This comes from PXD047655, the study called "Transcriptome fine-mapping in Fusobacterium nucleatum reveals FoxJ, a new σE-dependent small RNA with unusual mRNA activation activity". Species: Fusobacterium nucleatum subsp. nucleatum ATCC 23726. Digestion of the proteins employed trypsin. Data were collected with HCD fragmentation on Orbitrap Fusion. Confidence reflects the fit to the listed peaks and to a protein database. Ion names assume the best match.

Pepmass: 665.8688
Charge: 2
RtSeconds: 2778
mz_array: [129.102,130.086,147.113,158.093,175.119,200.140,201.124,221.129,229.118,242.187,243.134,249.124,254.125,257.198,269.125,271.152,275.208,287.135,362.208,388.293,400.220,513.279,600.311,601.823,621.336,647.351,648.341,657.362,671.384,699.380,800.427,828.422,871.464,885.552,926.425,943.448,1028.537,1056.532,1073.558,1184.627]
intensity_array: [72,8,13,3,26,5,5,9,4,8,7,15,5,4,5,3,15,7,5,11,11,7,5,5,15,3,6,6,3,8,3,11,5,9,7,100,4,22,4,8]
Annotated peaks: y1 +K 147.113 | y2 +K 275.208 | y3 +L 388.293 | b2 +NR 271.152 | b4 +LE 513.279 | b5 +S 600.311 | b6 +V 699.380 | b7 +E 828.422 | b8 +D 943.448 | b9 +L 1056.532 | b10 +K 1184.627 | y1-H2O 129.102 | y1-NH3 130.086 | y2-H2O 257.198 | b2-NH3 254.125 | b8-NH3 926.425 | a6 671.384 | a7 800.427 | a9 1028.537 | prec-NH3²⁺ 657.362 | internal-VE-CO 201.124 | internal-VE 229.118 | internal-LK 242.187 | internal-LE 243.134
Peptide: NRLESVEDLKK
Chance of being right: 99%
Mods: none
Calculated monoisotopic mass: 1329.7252 Da
Matched intensity: 72%
Cleavages seen: 8 of 10
From protein: L-lysine 2,3-aminomutase (kamA, Q8RHX4)
Residues: 28-38
Species: Fusobacterium nucleatum
Stretches of unproven order: N1-R2, L3-E4